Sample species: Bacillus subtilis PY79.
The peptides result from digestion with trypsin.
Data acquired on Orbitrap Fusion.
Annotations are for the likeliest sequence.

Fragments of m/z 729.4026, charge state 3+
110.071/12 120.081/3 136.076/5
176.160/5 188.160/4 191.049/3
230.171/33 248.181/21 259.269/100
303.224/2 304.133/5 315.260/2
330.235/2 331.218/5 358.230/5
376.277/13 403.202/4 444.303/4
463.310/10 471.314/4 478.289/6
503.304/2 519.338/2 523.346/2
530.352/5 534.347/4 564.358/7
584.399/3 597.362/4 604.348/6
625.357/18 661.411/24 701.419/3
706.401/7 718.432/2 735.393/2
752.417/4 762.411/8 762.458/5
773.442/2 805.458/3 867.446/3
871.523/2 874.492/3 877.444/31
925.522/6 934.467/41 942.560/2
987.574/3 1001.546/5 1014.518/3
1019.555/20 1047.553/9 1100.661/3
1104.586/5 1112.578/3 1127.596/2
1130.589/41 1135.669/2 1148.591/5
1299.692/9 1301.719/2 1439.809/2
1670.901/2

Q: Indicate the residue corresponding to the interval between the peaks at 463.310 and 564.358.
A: The two peaks differ by 101.048; this matches threonine (T), residue mass 101.048.

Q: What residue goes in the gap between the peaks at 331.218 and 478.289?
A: A difference of 147.071 is observed; it matches phenylalanine (F), residue mass 147.068.

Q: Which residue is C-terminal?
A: Lysine [K].

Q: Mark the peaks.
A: 110.071 -> imm H; 120.081 -> imm F; 136.076 -> imm Y; 230.171 -> cleaved tag; 303.224 -> a1; 331.218 -> b1; 376.277 -> y1; 463.310 -> y2; 478.289 -> b2; 564.358 -> y3; 597.362 -> a3; 625.357 -> b3; 661.411 -> y4; 762.411 -> b4; 762.458 -> y5; 877.444 -> b5; 925.522 -> y6; 934.467 -> b6; 1019.555 -> a7; 1047.553 -> b7; 1130.589 -> b8-H2O; 1148.591 -> b8

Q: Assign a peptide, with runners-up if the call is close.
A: (+229.16)-TFFHDGLTIYTPTSK(+229.16), probability 99%

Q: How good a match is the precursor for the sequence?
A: Computed m/z 729.4014, giving +1.6 ppm error.